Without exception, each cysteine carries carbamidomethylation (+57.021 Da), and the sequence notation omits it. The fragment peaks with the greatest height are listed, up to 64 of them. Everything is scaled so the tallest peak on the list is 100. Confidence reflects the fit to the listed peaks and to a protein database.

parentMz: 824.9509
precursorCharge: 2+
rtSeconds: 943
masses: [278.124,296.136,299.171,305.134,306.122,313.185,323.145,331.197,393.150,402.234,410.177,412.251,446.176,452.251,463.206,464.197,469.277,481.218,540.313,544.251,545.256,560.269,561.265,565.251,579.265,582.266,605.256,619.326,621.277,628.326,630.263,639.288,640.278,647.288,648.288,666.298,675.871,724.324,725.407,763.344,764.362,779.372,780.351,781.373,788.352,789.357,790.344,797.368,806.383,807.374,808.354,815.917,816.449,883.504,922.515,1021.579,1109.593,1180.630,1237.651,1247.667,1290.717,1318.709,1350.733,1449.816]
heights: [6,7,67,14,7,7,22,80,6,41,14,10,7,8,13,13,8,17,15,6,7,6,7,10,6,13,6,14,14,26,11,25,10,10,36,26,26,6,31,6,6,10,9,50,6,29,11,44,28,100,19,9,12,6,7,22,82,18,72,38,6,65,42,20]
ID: AQVLGAPERVPEAPSK
Estimated probability: 99%
Modified residues: none; Elemental formula: C72H121N21O23; Theoretical neutral mass: 1647.8944 Da; Explained intensity: 53%; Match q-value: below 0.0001; Neutral mass: 1647.887 Da; Order not shown by the fragments: A1-Q2, P7-E8, P11-E12, P14-K16
Peak annotations:
299.171 b3
313.185 y3-H2O
331.197 y3
402.234 y4
412.251 b4
452.251 b5-NH3
469.277 b5
540.313 b6
619.326 y12(2+)
628.326 y6
675.871 y13(2+)
725.407 y14(2+)
816.449 prec-NH3(2+)
883.504 y8
922.515 b9
1021.579 b10
1109.593 y10
1180.630 y11
1237.651 y12
1247.667 b12
1290.717 a13
1318.709 b13
1350.733 y13
1449.816 y14

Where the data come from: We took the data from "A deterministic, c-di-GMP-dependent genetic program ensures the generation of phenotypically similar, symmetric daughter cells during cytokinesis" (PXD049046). Sample from Myxococcus xanthus. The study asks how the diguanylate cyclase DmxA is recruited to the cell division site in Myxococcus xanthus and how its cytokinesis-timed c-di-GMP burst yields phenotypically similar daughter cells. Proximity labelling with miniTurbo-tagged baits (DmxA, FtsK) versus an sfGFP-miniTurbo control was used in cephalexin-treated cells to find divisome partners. Recorded for this sample: material: cells; treatment: biotin 100 µM and cephalexin 35 µg/ml; time: 4 h; medium: 1% CTT liquid medium; extract: streptavidin enrichment of biotinylated proteins, on-bead tryptic digest. The protease used was trypsin. Instrument: Orbitrap Exploris 480, HCD.